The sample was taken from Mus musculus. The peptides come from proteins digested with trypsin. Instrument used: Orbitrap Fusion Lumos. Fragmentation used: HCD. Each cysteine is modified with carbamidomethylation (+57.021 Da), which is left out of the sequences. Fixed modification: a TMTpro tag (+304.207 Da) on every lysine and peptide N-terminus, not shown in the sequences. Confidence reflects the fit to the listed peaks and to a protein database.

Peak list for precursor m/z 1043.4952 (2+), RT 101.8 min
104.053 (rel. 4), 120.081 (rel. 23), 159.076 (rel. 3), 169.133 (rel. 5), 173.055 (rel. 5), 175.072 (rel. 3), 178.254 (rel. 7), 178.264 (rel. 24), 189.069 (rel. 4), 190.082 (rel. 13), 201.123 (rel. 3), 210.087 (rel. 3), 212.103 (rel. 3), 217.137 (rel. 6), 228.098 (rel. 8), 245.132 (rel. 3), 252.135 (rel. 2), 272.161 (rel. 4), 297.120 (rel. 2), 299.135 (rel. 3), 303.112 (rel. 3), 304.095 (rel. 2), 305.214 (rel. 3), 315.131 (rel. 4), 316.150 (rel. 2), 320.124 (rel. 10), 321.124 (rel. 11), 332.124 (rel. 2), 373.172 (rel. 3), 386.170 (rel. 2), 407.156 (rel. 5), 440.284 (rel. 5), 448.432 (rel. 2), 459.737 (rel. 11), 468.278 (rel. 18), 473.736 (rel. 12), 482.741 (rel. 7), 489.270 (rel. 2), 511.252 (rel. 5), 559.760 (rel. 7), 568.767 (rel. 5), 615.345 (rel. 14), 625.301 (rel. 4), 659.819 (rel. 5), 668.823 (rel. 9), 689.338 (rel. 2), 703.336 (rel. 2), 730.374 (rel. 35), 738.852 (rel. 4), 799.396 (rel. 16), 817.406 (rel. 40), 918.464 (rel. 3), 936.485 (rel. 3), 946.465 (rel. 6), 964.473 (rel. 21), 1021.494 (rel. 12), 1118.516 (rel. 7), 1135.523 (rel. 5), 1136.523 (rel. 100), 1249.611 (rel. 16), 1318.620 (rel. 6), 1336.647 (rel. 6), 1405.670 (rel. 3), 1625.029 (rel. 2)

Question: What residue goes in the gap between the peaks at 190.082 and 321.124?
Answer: The step is 131.042; methionine (M) has residue mass 131.040 and matches it.

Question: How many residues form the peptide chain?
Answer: Length: 17 residues.

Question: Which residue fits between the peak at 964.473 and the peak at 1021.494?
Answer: The difference is 57.021, which corresponds to glycine (G), residue mass 57.021.

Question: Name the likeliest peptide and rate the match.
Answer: YFDSFGDLSSASAIMGN
How sure: 99%

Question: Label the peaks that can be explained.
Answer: 104.05 is imm(M) | 120.08 is imm(F) | 159.08 is int SA | 173.06 is y2-NH3 | 175.07 is int SS | 189.07 is int MG | 190.08 is y2 | 201.12 is int LS | 217.14 is int IM-CO | 245.13 is int IM | 272.16 is int SAI | 303.11 is y3-H2O | 304.10 is y3-NH3 | 305.21 is whole tag | 316.15 is int DLS | 320.12 is int FGD | 321.12 is y3 | 373.17 is int GDLS | 407.16 is int DSFG | 440.28 is a1 | 468.28 is b1 | 615.35 is b2 | 730.37 is b3 | 799.40 is b4-H2O | 817.41 is b4 | 936.49 is a5 | 946.47 is b5-H2O | 964.47 is b5 | 1021.49 is b6 | 1118.52 is b7-H2O | 1136.52 is b7 | 1249.61 is b8 | 1318.62 is b9-H2O | 1336.65 is b9 | 1405.67 is b10-H2O